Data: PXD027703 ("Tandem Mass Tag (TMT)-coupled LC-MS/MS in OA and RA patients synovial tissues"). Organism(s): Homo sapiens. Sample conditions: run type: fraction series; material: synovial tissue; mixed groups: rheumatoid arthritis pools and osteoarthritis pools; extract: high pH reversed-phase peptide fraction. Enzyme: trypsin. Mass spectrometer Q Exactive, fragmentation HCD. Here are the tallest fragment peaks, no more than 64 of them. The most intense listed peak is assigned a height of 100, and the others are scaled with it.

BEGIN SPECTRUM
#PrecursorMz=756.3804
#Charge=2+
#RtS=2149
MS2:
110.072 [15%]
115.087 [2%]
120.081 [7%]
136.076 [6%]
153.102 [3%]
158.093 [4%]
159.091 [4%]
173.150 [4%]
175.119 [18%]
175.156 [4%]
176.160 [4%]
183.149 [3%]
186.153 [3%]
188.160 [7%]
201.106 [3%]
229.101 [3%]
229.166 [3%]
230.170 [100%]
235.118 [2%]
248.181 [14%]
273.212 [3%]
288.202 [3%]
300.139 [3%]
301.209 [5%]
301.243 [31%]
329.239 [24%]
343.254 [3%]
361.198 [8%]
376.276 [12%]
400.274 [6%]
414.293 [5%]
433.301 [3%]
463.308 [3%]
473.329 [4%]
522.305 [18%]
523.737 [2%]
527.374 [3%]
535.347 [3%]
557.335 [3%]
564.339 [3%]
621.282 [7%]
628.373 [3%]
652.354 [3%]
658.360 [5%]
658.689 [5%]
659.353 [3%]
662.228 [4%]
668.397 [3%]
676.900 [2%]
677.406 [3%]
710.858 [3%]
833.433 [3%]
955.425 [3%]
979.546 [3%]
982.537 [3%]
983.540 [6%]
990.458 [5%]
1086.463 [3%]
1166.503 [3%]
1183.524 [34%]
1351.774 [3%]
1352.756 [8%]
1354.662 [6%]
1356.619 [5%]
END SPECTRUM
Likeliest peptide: [TMT6plex]-VPMASC[Carbamidomethyl]DFSIR (0.99)
Elemental formula: C62[13C]4H107N16[15N]O19S2
Calculated monoisotopic mass: 1510.7475 Da
Intensity explained: 55%
Bond coverage: 7 of 10
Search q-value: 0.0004
Protein: Lysosomal acid glucosylceramidase (GBA1, P04062)
Position in protein: 160-170
Protein's organism: Homo sapiens
Observed mass: 1510.746 Da
Peak annotations: imm(F) at 120.081 | y1-17 at 158.093 | y1 at 175.119 | tag ion at 230.170 | y2 at 288.202 | int PMA at 300.139 | a1 at 301.243 | b1 at 329.239 | y4 at 522.305 | b3 at 557.335 | b4 at 628.373 | int PMASC[Carbamidomethyl]D at 662.228 | y8 at 955.425 | b7 at 990.458 | y9 at 1086.463 | y10-17 at 1166.503 | y10 at 1183.524